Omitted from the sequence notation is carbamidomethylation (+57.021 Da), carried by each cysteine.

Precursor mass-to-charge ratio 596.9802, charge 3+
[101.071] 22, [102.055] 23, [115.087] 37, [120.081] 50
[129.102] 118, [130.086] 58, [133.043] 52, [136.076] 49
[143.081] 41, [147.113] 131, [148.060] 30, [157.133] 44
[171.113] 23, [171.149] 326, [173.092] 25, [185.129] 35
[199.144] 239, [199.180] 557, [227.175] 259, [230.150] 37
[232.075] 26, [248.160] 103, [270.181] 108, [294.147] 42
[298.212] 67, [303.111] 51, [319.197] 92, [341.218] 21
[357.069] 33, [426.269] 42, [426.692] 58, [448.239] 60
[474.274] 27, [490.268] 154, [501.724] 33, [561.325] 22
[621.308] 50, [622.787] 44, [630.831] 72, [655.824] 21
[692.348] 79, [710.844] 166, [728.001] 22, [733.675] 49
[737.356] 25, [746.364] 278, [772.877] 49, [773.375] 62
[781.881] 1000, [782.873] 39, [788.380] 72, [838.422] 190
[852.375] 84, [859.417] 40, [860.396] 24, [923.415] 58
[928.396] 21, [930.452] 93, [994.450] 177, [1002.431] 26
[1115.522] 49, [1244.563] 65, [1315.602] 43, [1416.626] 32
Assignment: LLAACSQREQALEATK (99%)
Precursor error: -0.7 ppm
Bonds covered: 10 of 15
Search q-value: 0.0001
Source protein: Rhotekin (RTKN, Q9BST9)
Organism: Homo sapiens
Observed mass: 1787.919 Da
Marked peaks:
  101.071 immonium Q
  102.055 immonium E
  115.087 int. AA-CO
  129.102 y1-H2O
  130.086 y1-NH3
  133.043 immonium C(cam)
  143.081 int. AA
  147.113 y1
  157.133 int. LA-CO
  173.092 int. AT
  185.129 int. LA
  199.180 a2
  227.175 b2
  230.150 y2-H2O
  232.075 int. AC
  248.160 y2
  298.212 b3
  303.111 int. AAC
  319.197 y3
  448.239 y4
  561.325 y5
  630.831 y11++
  710.844 y12++
  737.356 y13-H2O++
  746.364 y13++
  772.877 y14-H2O++
  773.375 y14-NH3++
  781.881 y14++
  838.422 y15++

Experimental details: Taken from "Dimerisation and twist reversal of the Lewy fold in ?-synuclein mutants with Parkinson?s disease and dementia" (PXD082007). Sample species: Homo sapiens. Sample conditions: material: brain; extract: sarkosyl-insoluble fraction; method: label-free LC-MS/MS, Q Exactive Plus. Proteins were cut into peptides with trypsin. Tandem mass spectra were obtained by HCD.